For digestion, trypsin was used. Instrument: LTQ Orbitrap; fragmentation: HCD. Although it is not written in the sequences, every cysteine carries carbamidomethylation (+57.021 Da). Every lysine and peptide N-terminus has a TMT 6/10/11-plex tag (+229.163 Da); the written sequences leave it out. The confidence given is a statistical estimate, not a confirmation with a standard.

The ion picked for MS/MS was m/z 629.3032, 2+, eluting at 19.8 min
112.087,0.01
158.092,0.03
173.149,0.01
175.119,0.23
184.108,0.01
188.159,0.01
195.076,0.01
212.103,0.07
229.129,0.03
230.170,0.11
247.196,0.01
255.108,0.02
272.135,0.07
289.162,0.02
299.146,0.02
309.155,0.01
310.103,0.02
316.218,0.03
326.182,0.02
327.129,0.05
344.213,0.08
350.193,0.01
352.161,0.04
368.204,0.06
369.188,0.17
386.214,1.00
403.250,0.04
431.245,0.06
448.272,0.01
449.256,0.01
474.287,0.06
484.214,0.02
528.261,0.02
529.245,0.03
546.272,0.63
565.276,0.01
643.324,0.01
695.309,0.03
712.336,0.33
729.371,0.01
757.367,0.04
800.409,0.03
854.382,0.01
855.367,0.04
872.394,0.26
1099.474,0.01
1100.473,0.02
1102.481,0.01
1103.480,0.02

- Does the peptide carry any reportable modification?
  No, none to report.

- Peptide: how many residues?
  Residue count: 9.

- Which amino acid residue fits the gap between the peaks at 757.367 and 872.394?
  Spacing 115.027 -> aspartate (D), residue mass 115.027.

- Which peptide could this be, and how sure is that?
  NSDPNDPNR - 0.99

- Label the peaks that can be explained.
  112.087 = imm(R-NH3); 158.092 = y1-NH3; 175.119 = y1; 184.108 = int. PN-CO; 212.103 = int. PN; 230.170 = tag ion; 272.135 = y2-NH3; 289.162 = y2; 316.218 = a1; 327.129 = int. DPN; 344.213 = b1; 368.204 = y3-H2O; 369.188 = y3-NH3; 386.214 = y3; 403.250 = a2; 431.245 = b2; 484.214 = y4-NH3; 528.261 = b3-H2O; 529.245 = b3-NH3; 546.272 = b3; 643.324 = b4; 695.309 = y6-NH3; 712.336 = y6; 729.371 = a5; 757.367 = b5; 854.382 = b6-H2O; 855.367 = b6-NH3; 872.394 = b6

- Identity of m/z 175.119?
  The peak at m/z 175.119 is y1: the last residue (R), charge 1+.

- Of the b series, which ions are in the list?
  b1, b2, b3, b4, b5 and b6.

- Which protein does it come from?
  SRSF protein kinase 1 (SRPK1, Q96SB4, Homo sapiens), residues 133 to 141.